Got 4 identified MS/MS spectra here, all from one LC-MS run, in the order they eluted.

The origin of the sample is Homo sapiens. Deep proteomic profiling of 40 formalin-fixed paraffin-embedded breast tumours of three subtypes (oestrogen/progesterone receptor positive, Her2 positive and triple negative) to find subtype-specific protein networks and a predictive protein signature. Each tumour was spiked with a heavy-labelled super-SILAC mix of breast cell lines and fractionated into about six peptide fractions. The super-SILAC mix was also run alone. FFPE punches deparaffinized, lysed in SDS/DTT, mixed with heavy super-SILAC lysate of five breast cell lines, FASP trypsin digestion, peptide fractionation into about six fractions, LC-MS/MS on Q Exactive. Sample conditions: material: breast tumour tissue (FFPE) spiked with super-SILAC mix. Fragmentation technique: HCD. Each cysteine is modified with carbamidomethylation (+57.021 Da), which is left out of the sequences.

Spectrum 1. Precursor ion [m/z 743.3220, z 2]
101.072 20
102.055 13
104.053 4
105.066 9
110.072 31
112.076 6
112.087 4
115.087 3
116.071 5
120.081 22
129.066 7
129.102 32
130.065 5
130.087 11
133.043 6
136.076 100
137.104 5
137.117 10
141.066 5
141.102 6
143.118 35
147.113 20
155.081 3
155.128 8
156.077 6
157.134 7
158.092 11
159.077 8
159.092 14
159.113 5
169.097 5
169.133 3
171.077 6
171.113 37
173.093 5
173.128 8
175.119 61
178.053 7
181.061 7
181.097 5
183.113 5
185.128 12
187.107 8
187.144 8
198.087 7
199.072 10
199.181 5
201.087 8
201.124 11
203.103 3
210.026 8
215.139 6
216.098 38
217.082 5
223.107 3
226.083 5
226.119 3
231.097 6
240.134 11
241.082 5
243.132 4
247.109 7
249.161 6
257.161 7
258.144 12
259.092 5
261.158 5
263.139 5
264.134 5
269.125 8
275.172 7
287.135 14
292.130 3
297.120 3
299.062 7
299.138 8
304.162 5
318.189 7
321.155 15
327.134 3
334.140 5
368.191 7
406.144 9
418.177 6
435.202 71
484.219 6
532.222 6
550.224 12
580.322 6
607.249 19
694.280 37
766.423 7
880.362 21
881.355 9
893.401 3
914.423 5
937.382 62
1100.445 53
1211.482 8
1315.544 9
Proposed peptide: VASQYGWSGN[Deamidated]MER, 0.90
Backbone bonds with an ion: 11 of 12
Fragment ions:
- 136.076: imm(Y)
- 435.202: y3
- 937.382: y8
- 175.119: y1
- 1100.445: y9
- 216.098: int. SQ
- 694.280: y6
- 171.113: b2
- 143.118: a2
- 880.362: y7
- 101.072: imm(Q)
- 607.249: y5
- 287.135: y2-NH3
- 159.092: imm(W)
- 102.055: imm(E)
- 550.224: y4
- 258.144: b3
- 240.134: b3-H2O
- 158.092: y1-NH3
- 1315.544: y11
- 159.077: int. AS
- 1211.482: y10-NH3
- 198.087: int. SQ-H2O
- 368.191: b4-H2O
- 532.222: y4-H2O
- 418.177: y3-NH3
- 141.066: int. AS-H2O
- 264.134: int. QY-CO
- 304.162: y2
- 112.087: imm(R-NH3)
- 104.053: imm(M)
- 292.130: int. QY

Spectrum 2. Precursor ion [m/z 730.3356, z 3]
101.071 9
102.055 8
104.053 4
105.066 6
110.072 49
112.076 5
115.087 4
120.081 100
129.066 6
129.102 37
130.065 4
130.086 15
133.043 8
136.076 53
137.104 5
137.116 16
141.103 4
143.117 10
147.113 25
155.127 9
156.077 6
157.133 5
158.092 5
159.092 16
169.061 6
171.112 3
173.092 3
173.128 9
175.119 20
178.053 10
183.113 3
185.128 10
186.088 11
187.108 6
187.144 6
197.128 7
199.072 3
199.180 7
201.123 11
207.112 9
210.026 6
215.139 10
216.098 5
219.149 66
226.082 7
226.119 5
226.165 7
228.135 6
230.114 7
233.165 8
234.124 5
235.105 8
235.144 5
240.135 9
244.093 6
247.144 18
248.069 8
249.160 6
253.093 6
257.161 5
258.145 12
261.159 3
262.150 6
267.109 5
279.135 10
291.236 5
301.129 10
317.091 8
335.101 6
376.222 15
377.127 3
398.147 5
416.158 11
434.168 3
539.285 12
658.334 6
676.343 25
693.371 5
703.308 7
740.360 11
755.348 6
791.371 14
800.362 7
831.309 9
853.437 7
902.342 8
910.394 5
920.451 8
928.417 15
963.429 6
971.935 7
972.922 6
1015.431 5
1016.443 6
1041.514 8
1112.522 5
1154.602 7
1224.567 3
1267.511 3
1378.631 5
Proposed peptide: VFSCSVMHEALHN[Deamidated]HYTQK, 0.99
Backbone bonds with an ion: 10 of 17
Fragment ions:
- 120.081: imm(F)
- 219.149: a2
- 136.076: imm(Y)
- 110.072: imm(H)
- 129.102: y1-H2O
- 676.343: y5
- 147.113: y1
- 247.144: b2
- 928.417: y7
- 130.086: y1-NH3
- 376.222: y3
- 791.371: y6
- 258.145: y2-NH3
- 539.285: y4
- 416.158: int. N[Deamidated]HY
- 185.128: int. AL
- 301.129: int. HY
- 101.071: imm(Q)
- 317.091: int. SCS-H2O
- 133.043: imm(C(cam))
- 248.069: int. SC
- 1041.514: y8
- 102.055: imm(E)
- 971.935: y16(2+)
- 230.114: int. TQ
- 253.093: int. HN[Deamidated]
- 963.429: y16-NH3(2+)
- 187.108: int. SV
- 335.101: int. SCS
- 658.334: y5-H2O
- 755.348: y12(2+)
- 1378.631: y11
- 398.147: int. MHE
- 257.161: y2-H2O
- 267.109: int. HE
- 157.133: int. AL-CO
- 104.053: imm(M)
- 434.168: int. SCSV
- 1224.567: y10-NH3

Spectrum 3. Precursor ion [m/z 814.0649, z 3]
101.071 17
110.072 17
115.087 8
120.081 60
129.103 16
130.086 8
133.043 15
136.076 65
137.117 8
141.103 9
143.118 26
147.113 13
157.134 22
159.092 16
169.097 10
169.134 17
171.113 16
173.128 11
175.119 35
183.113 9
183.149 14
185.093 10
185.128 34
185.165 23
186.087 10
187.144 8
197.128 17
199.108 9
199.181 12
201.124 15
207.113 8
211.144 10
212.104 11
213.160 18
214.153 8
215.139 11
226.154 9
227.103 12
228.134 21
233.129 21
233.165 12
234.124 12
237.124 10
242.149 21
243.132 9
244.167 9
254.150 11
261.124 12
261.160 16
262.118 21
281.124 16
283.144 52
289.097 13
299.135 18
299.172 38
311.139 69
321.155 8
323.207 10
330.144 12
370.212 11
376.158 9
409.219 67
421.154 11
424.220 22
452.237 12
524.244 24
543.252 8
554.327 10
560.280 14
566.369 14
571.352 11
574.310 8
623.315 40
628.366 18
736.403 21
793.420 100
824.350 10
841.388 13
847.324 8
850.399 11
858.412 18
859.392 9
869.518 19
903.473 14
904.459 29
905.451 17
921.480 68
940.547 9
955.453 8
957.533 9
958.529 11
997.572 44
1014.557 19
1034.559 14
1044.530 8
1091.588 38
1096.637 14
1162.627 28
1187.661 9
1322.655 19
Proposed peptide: ALNFNPSNPYCAGIQGIVDAYR, 0.99
Backbone bonds with an ion: 16 of 21; Protein's organism: Homo sapiens
Fragment ions:
- 793.420: y7
- 921.480: y8
- 409.219: y3
- 136.076: imm(Y)
- 120.081: imm(F)
- 623.315: y5
- 299.172: b3
- 1091.588: y10
- 175.119: y1
- 185.128: b2
- 904.459: y8-NH3
- 1162.627: y11
- 143.118: int. GI-CO
- 524.244: y4
- 185.165: int. IV-CO
- 157.134: a2
- 262.118: int. NF
- 233.129: int. PY-CO
- 242.149: int. IQ
- 736.403: y6
- 228.134: int. LN
- 1322.655: y12
- 213.160: int. IV
- 299.135: int. NPS
- 858.412: b8
- 101.071: imm(Q)
- 171.113: int. GI
- 281.124: int. NPS-H2O
- 133.043: imm(C(cam))
- 560.280: b5
- 1034.559: y9
- 903.473: y8-H2O
- 841.388: b8-NH3
- 289.097: int. CAG
- 452.237: y8-H2O(2+)
- 234.124: int. NF-CO
- 261.124: int. PY
- 212.104: int. NP
- 421.154: int. PYC
- 185.093: int. PS
- 186.087: int. QG
- 321.155: y2-NH3
- 955.453: b9
- 214.153: int. IQ-CO
- 543.252: b5-NH3

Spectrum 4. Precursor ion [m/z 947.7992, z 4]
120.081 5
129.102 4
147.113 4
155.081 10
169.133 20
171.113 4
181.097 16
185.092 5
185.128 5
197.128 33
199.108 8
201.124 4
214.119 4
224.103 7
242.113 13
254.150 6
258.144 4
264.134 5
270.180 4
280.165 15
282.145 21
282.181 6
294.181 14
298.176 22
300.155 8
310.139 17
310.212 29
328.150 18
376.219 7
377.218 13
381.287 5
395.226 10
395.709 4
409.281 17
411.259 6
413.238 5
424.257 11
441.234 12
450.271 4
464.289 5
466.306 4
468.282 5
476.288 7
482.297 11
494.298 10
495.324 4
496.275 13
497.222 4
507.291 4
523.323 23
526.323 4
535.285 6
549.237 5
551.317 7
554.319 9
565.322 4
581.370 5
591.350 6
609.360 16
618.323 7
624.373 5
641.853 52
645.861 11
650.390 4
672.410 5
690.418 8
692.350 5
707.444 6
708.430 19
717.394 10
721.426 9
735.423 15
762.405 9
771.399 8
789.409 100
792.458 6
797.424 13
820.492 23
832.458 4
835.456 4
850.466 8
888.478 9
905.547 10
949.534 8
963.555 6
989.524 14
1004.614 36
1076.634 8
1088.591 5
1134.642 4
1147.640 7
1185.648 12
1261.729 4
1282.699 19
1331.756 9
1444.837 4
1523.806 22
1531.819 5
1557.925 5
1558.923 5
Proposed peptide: LAPVTPGVGLVPTEILPTTPVIVPGSPPVTVPGSTATQK, 0.99
Backbone bonds with an ion: 19 of 38; Protein's organism: Homo sapiens
Fragment ions:
- 789.409: y8
- 641.853: y13(2+)
- 1004.614: b11
- 310.212: int. LVP
- 523.323: int. PGVGLV
- 298.176: int. PVT
- 1523.806: y16
- 282.145: int. SPP
- 1282.699: y13
- 328.150: int. PTE
- 310.139: int. PTE-H2O
- 409.281: int. PVIV
- 609.360: int. PTTPVI
- 280.165: int. PVT-H2O
- 989.524: y10
- 294.181: int. PPV
- 496.275: int. PTTPV
- 242.113: int. PGS
- 1185.648: y12
- 441.234: int. PTEI
- 482.297: b5
- 424.257: int. PGVGL
- 494.298: int. PPVTV
- 395.226: int. PVTP
- 905.547: b10
- 1331.756: b14
- 554.319: int. PTEIL
- 888.478: y9
- 762.405: y16(2+)
- 300.155: int. PTT
- 771.399: y8-H2O
- 224.103: int. PGS-H2O
- 376.219: y3
- 551.317: int. PVTPGV
- 535.285: int. PGSPPV
- 254.150: int. PGV
- 411.259: int. LVPT
- 792.458: b9
- 591.350: int. PPVTVP
- 282.181: b3
- 1558.923: b16 isotope
- 264.134: int. SPP-H2O
- 413.238: int. LPTT
- 464.289: b5-H2O
- 1088.591: y11
- 692.350: y7
- 1557.925: b16
- 185.128: b2
- 1444.837: b15
- 147.113: y1
- 129.102: y1-H2O
- 214.119: int. GVG
- 258.144: y2-NH3
- 270.180: int. VGL